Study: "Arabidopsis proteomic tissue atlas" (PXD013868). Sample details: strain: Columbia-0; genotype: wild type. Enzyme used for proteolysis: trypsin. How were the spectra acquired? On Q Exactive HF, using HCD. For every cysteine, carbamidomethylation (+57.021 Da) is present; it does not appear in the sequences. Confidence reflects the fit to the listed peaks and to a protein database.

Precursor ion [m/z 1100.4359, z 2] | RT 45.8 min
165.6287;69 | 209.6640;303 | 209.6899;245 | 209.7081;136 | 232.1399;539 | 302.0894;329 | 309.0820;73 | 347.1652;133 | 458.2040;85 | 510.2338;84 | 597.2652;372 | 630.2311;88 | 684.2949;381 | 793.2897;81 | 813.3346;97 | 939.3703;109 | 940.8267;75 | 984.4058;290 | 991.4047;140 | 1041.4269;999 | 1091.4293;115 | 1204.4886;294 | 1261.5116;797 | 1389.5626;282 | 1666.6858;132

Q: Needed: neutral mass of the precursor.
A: Subtract 1.00728 from the m/z and multiply the result by 2: 2198.857 Da.

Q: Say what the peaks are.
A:
232.14: y2
347.17: y3
510.23: y4
597.27: y5
630.23: b9-H2O
684.29: y6
793.29: b10-H2O
813.33: y7
939.37: b11
984.41: y9
991.40: y21++
1041.43: y10
1091.43: p-H2O++
1204.49: y11
1261.51: y12
1389.56: y13
1666.69: y16

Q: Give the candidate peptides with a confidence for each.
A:
1. SMGGGGSGGYQGYGGNESSYDGR (firm)

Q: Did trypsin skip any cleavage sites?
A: The peptide contains none.